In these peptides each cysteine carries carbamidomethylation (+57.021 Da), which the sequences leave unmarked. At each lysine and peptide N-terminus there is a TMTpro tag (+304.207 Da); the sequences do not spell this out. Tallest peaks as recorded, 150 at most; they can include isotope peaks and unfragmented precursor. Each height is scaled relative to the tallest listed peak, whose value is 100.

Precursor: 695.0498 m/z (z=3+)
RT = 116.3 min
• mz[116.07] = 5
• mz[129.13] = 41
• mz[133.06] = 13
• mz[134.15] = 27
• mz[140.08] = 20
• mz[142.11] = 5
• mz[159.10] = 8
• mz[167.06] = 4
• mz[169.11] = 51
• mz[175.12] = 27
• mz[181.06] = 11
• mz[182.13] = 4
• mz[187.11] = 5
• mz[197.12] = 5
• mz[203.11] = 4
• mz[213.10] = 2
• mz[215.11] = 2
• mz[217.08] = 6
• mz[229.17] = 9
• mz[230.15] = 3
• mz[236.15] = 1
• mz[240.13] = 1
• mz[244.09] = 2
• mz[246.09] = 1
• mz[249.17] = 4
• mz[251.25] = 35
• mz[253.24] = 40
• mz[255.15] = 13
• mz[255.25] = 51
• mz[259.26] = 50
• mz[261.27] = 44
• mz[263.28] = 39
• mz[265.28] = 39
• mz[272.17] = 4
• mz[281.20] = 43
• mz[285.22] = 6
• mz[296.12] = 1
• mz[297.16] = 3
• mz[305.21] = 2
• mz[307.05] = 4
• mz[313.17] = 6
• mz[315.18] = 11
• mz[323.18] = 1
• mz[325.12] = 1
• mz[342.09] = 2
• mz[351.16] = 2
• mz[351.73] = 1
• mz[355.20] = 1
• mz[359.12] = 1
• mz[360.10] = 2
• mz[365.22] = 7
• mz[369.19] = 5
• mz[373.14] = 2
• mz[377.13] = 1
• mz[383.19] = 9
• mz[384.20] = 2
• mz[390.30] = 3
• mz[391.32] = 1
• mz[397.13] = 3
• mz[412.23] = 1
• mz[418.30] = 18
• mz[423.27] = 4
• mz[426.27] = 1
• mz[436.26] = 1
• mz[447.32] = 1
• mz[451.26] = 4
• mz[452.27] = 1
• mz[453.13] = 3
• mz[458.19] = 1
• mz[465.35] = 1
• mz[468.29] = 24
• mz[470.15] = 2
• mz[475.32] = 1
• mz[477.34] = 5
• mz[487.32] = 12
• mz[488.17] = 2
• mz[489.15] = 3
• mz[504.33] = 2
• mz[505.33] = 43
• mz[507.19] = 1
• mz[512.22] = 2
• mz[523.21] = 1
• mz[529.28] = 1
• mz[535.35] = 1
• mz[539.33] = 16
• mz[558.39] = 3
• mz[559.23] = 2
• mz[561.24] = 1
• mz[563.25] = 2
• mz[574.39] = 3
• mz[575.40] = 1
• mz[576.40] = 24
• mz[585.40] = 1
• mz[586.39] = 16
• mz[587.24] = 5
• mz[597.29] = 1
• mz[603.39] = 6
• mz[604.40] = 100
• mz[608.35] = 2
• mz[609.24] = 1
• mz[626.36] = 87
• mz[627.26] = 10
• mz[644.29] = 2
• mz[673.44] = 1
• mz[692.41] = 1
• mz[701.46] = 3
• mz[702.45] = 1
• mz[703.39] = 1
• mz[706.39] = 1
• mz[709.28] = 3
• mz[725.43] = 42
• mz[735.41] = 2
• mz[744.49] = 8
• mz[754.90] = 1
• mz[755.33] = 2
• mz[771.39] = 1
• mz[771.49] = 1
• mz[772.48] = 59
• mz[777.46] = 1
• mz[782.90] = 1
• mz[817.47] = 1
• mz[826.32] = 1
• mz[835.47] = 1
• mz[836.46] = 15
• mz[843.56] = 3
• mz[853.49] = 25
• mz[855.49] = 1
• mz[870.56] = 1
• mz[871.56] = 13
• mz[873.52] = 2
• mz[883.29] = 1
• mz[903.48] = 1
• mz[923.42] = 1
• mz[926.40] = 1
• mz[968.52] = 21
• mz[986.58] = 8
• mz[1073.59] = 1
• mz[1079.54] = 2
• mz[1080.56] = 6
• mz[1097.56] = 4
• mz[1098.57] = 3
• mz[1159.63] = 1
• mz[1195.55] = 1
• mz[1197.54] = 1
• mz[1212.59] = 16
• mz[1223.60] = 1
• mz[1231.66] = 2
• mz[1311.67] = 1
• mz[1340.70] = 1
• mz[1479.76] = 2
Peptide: LSVPAVDEDQVSAPVPR (99%)
Elemental formula: C85[13C]7H152N22[15N]2O30 | Intensity explained: 53% | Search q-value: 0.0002 | From protein: ATP-binding cassette sub-family F member 1 (Abcf1, A0A9J7J6T0) | Neutral mass: 2082.128 Da | Order taken from the database: P14-V15
Explained peaks:
mz,ion
129.13,reporter
134.15,reporter
175.12,y1+
187.11,internal SV
244.09,internal DQ
255.15,y2-NH3+
272.17,y2+
305.21,tag ion
342.09,internal DED-H2O
355.20,internal SVPA
360.10,internal DED
365.22,internal APVP
373.14,internal EDQ
383.19,internal PAVD
384.20,internal PAVD isotope
390.30,a1+
418.30,b1+
451.26,y4-NH3+
452.27,y4-NH3+ isotope
468.29,y4+
477.34,a2+
487.32,b2-H2O+
488.17,internal DEDQ
505.33,b2+
539.33,y5+
576.40,a3+
586.39,b3-H2O+
604.40,b3+
608.35,y6-H2O+
626.36,y6+
701.46,b4+
702.45,b4+ isotope
725.43,y7+
744.49,a5+
772.48,b5+
835.47,y8-H2O+
836.46,y8-NH3+
843.56,a6+
853.49,y8+
871.56,b6+
968.52,y9+
986.58,b7+
1079.54,y10-H2O+
1097.56,y10+
1098.57,y10+ isotope
1195.55,y11-NH3+
1212.59,y11+
1311.67,y12+
1340.70,b10-H2O+
1479.76,y14+

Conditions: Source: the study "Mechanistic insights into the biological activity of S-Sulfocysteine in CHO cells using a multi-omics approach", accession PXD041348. This sample is of Cricetulus griseus origin. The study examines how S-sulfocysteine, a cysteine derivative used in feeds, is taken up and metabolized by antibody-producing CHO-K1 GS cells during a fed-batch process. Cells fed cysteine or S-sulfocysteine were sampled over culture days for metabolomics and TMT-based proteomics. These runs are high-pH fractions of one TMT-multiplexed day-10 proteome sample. Conditions of this sample: run type: fraction series; strain: CHO-K1 GS; material: cells; extract: tryptic peptides, high pH reversed-phase fraction; fraction: fraction 2. Enzyme: trypsin. Instrument of acquisition: timsTOF Pro.